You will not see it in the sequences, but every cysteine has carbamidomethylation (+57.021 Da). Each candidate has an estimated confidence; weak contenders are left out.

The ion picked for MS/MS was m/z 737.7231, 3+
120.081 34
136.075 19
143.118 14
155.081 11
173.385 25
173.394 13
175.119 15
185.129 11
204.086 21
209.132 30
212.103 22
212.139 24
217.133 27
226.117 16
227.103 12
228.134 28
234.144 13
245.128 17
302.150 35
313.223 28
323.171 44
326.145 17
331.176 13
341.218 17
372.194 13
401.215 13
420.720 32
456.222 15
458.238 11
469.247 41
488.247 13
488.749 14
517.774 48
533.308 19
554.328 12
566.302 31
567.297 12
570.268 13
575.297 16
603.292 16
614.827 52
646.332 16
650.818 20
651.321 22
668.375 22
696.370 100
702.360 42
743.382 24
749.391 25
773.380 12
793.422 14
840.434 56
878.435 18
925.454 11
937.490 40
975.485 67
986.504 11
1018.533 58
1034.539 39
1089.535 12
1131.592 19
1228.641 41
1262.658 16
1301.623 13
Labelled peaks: y8 975.49, imm(F) 120.08, a4 313.22, b3 228.13, y6 749.39, y11 2+ M+1 651.32, y11 2+ 650.82, y7 878.44, b4 341.22, y1 175.12, a2 143.12, y8 2+ M+1 488.75, y8 2+ 488.25, y9 1089.54
Assignment: LGGIINVPFPNNPEFQDLAR
Est. probability: 90%
Runners-up: none
Molecular formula: C101H155N27O29
Mass error: -0.4 ppm
Backbone bonds with an ion: 8 of 19
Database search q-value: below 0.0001
Neutral mass: 2210.147 Da

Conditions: The sample: organism: human gut microbiota; material: fecal microbes (stool). Protein digestion was performed with trypsin. Spectra were recorded on Orbitrap Fusion using HCD fragmentation.